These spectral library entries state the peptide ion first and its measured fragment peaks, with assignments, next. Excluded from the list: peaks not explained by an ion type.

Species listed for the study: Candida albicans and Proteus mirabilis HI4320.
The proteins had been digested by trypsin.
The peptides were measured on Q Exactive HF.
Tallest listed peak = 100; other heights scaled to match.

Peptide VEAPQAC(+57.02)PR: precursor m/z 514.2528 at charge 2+
133.042 4 imm. C(cam)
141.102 9 internal AP-CO
157.108 2 y1-H2O
158.092 10 y1-NH3
169.096 5 internal AP
175.118 34 y1
198.123 12 internal PQ-CO
201.123 85 a2
226.118 29 internal PQ
229.118 90 b2
255.144 26 y2-NH3
272.171 23 y2
297.155 15 internal APQ
300.154 6 b3
356.164 7 y6-NH3 2+
360.131 3 internal QAC(+57.02)
364.677 19 y6 2+
368.193 4 internal APQA
400.192 4 y7 2+
415.172 9 y3-NH3
432.200 15 y3
457.184 9 internal PQAC(+57.02)
503.238 67 y4
614.271 19 y5-NH3
631.297 58 y5
711.321 6 y6-NH3
728.349 100 y6
782.356 4 y7-NH3
799.384 50 y7
910.418 3 y8-H2O
928.431 9 y8
ID confidence: very high, 99%

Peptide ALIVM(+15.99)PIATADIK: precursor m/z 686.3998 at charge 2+
129.102 63 y1-H2O
130.087 42 y1-NH3
147.113 64 y1
157.134 67 a2
185.129 100 b2
260.196 69 y2
282.181 32 internal PIA
298.213 72 b3
360.197 22 internal IVM(+15.99)
375.225 18 y3
383.232 12 internal PIAT
397.281 15 b4
446.263 18 y4
547.318 25 y5
569.291 63 internal PIATAD
618.345 35 y6
828.479 87 y8
911.525 29 y9-CH4SO
ID confidence: very high, 99%

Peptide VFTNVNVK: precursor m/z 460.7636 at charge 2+
120.081 100 imm. F
129.102 8 y1-H2O
130.086 6 y1-NH3
147.113 8 y1
186.123 9 internal NV-CO
198.088 2 internal TN-H2O
214.118 13 internal NV
216.098 19 internal TN
219.149 29 a2
221.128 2 internal FT-CO
231.114 2 internal FT-H2O
246.181 5 y2
247.143 3 b2
249.121 2 internal FT
297.155 2 internal TNV-H2O
315.165 8 internal TNV
328.159 2 internal NVN
343.197 8 y3-NH3
345.156 2 internal FTN-H2O
360.223 13 y3
363.166 2 internal FTN
429.208 7 internal TNVN
442.267 2 y4-NH3
573.333 5 y5
674.383 14 y6
821.451 4 y7
ID confidence: very high, 99%

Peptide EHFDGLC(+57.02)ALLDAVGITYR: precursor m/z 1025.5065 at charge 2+
120.081 12 imm. F
136.075 6 imm. Y
158.092 9 y1-NH3
171.113 7 internal GL
175.119 35 y1
187.144 5 internal IT-CO
215.139 6 internal IT
239.113 14 a2
249.098 79 b2-H2O
267.109 100 b2
285.135 6 internal HF
320.124 9 internal FDG
338.179 5 y2
345.157 5 internal LC(+57.02)A
396.166 17 b3-H2O
414.178 31 b3
439.228 17 y3
511.194 17 b4-H2O
568.219 24 b5-H2O
586.226 10 b5
609.336 26 y5
671.314 14 a6
681.294 8 b6-H2O
699.308 12 b6
708.408 7 y6
779.439 64 y7
894.461 23 y8
912.363 7 b8-H2O
1007.548 22 y9
1120.648 23 y10
1191.676 24 y11
1351.695 36 y12
1464.769 6 y13
1521.827 22 y14
1636.832 24 y15
1783.886 20 y16
ID confidence: very high, 99%